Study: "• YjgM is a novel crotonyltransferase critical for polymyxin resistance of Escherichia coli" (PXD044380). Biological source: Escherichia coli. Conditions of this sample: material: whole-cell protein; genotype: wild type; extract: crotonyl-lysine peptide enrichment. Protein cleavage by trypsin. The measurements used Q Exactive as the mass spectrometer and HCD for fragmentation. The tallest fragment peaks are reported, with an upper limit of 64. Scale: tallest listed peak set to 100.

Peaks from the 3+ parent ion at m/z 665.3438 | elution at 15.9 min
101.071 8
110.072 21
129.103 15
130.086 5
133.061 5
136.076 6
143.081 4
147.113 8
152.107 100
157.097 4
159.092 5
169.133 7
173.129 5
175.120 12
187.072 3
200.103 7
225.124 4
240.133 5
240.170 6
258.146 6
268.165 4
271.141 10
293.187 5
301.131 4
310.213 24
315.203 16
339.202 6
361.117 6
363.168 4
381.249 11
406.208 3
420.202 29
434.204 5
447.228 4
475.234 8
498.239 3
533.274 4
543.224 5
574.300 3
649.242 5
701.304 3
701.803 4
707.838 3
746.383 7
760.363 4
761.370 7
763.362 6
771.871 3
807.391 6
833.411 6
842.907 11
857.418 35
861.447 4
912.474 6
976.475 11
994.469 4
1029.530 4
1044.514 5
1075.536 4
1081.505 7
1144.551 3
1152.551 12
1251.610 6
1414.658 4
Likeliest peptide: IK(cr)AAQYVASHPGEVC(cam)PAK (99%)
Modified residues: crotonylation on K2 and carbamidomethylation on C15
Monoisotopic mass: 1993.0091 Da
Backbone bonds with an ion: 14 of 17
Source protein: Alkyl hydroperoxide reductase C (ahpC, P0AE10)
Ions assigned:
- y(1), 147.11
- y(3), 315.20
- y(4), 475.23
- y(5), 574.30
- y(7), 760.36
- y(8), 857.42
- y(9), 994.47
- y(10), 1081.51
- y(11), 1152.55
- y(12), 1251.61
- y(13)^2, 707.84
- y(14)^2, 771.87
- y(15)^2, 807.39
- y(16)^2, 842.91
- b(2), 310.21
- b(3), 381.25
- y(1)-H2O, 129.10
- y(1)-NH3, 130.09
- y(8)-H2O^2, 420.20
- y(9)-H2O, 976.48
- y(14)-NH3^2, 763.36
- b(2)-NH3, 293.19
- int(AA), 143.08
- int(GE), 187.07
- int(AQ), 200.10
- int(VAS-H2O), 240.13
- int(K(cr)A-CO), 240.17
- int(VAS), 258.15
- int(K(cr)A), 268.17
- int(AAQ), 271.14
- int(K(cr)AA), 339.20
- int(AQY), 363.17
- int(AAQY), 434.20
- int(PGEVC(cam)), 543.22
- imm(Q), 101.07
- imm(H), 110.07
- imm(Y), 136.08